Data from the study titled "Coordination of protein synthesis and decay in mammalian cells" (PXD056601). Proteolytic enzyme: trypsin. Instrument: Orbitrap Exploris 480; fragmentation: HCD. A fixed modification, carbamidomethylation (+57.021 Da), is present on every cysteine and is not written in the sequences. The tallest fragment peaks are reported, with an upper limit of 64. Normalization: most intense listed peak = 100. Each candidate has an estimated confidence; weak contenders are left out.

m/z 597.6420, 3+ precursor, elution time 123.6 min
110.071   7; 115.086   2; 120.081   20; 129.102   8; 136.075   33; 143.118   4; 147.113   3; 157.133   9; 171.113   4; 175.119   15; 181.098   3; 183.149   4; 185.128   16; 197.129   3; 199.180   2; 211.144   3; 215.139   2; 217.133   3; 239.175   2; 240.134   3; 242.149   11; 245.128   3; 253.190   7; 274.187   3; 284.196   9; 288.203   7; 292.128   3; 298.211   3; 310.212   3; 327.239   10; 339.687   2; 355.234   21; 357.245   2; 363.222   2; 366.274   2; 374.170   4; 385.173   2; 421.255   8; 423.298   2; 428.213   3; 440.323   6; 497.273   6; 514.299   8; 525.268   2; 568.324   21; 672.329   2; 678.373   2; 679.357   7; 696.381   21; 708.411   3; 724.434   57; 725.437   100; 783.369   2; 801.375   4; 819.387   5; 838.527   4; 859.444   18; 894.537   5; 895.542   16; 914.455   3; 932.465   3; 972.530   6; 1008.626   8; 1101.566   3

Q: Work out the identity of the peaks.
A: y1 +R at 175.119, y2 +V at 274.187, y3 +F at 421.255, y4 +F at 568.324, y5 +Q at 696.381, y6 +Y at 859.444, y7 +L at 972.530, y8 +E at 1101.566, b7 at 819.387, b8 +L at 932.465, y5-NH3 at 679.357, b2-H2O at 240.134, b4-H2O at 428.213, b5-H2O at 525.268, b6-H2O at 672.329, b7-H2O at 801.375, b8-H2O at 914.455, internal PFE at 374.170, imm(F) at 120.081, imm(Y) at 136.075

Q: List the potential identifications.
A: EKTSPFELYQFFVR
Match probability: 0.99
Probable co-eluting peptide: LALGIPLPELR/2 at m/z 596.38, with b2 at 185.128, y2 at 288.203, b3 at 298.211, b4 at 355.234, y4 at 514.299, y6 at 724.434, y8 at 894.537